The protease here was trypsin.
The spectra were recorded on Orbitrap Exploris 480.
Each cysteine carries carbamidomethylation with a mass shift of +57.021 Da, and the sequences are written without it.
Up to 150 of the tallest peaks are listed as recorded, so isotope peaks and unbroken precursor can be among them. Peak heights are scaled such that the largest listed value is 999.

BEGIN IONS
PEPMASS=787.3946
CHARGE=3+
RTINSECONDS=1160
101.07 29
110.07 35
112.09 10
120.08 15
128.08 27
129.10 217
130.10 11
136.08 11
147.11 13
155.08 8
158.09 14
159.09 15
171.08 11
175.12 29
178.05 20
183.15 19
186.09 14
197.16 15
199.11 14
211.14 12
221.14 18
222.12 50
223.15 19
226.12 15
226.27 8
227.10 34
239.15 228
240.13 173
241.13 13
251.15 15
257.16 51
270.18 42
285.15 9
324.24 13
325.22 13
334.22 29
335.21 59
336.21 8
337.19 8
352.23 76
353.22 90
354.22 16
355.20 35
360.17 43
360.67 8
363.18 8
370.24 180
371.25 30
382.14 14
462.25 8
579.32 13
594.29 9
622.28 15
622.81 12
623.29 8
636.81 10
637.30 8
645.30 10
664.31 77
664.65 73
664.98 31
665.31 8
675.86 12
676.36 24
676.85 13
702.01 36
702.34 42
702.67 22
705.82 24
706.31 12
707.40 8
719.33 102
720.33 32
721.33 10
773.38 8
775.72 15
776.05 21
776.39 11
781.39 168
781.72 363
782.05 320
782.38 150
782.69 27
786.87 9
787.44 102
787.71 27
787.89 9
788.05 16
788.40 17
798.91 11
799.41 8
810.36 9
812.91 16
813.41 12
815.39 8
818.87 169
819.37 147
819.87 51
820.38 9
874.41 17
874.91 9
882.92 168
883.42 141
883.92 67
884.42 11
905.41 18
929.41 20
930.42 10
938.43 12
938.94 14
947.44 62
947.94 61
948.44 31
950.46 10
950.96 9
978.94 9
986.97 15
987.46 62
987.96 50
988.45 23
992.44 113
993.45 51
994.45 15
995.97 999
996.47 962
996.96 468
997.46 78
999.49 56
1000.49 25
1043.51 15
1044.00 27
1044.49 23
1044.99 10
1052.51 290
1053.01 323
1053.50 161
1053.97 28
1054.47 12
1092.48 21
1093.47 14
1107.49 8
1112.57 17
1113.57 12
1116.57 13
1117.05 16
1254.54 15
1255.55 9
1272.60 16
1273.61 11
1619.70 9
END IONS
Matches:
* QKLPEKPERFDSWPCVMGR | 99%
PTMs: only the fixed ones | Elemental formula: C104H162N30O29S2 | Theoretical neutral mass: 2359.1565 Da | Mass error: +2.3 ppm | Observed mass: 2359.162 Da | Stretches of unproven order: Q1-K2, P7-E8, F10-D11, M17-G18
Peak annotations:
* 101.07 = a1
* 112.09 = immonium R-NH3
* 120.08 = b2-H2O 2+
* 158.09 = y1-NH3
* 159.09 = immonium W
* 175.12 = y1
* 183.15 = internal LP-CO
* 199.11 = internal PE-CO
* 211.14 = internal LP
* 227.10 = internal PE
* 239.15 = b2-H2O
* 240.13 = b2-NH3
* 257.16 = b2
* 337.19 = internal PEK-H2O
* 352.23 = b3-H2O
* 353.22 = b3-NH3
* 354.22 = b3-NH3 isotope
* 355.20 = internal PEK
* 360.17 = y6 2+
* 360.67 = y6 2+ isotope
* 363.18 = y3
* 370.24 = b3
* 371.25 = b3 isotope
* 462.25 = y4
* 622.28 = y5
* 645.30 = internal PERFD
* 664.31 = y16 3+
* 664.65 = y16 3+ isotope
* 664.98 = y16 3+ 2nd isotope
* 665.31 = y16 3+ 3rd isotope
* 675.86 = b11-H2O 2+
* 676.36 = b11-NH3 2+
* 702.01 = y17 3+
* 702.34 = y17 3+ isotope
* 702.67 = y17 3+ 2nd isotope
* 705.82 = y11 2+
* 707.40 = b6-NH3
* 719.33 = y6
* 720.33 = y6 isotope
* 721.33 = y6 2nd isotope
* 781.39 = parent-H2O 3+
* 781.72 = parent-NH3 3+
* 782.05 = parent-NH3 3+ isotope
* 782.38 = parent-NH3 3+ 2nd isotope
* 810.36 = y13-NH3 2+
* 812.91 = b13-NH3 2+
* 813.41 = b13-NH3 2+ isotope
* 818.87 = y13 2+
* 819.37 = y13 2+ isotope
* 819.87 = y13 2+ 2nd isotope
* 874.41 = y14-NH3 2+
* 874.91 = y14-NH3 2+ isotope
* 882.92 = y14 2+
* 883.42 = y14 2+ isotope
* 883.92 = y14 2+ 2nd isotope
* 884.42 = y14 2+ 3rd isotope
* 905.41 = y7
* 938.43 = y15-H2O 2+
* 938.94 = y15-H2O 2+ isotope
* 947.44 = y15 2+
* 947.94 = y15 2+ isotope
* 948.44 = y15 2+ 2nd isotope
* 986.97 = y16-H2O 2+
* 987.46 = y16-NH3 2+
* 987.96 = y16-NH3 2+ isotope
* 992.44 = y8
* 993.45 = y8 isotope
* 994.45 = y8 2nd isotope
* 995.97 = y16 2+
* 996.47 = y16 2+ isotope
* 996.96 = y16 2+ 2nd isotope
* 997.46 = y16 2+ 3rd isotope
* 999.49 = b16 2+
* 1043.51 = y17-H2O 2+
* 1044.00 = y17-NH3 2+
* 1044.49 = y17-NH3 2+ isotope
* 1044.99 = y17-NH3 2+ 2nd isotope
* 1052.51 = y17 2+
* 1053.01 = y17 2+ isotope
* 1053.50 = y17 2+ 2nd isotope
* 1254.54 = y10
* 1255.55 = y10 isotope
* 1619.70 = y13-NH3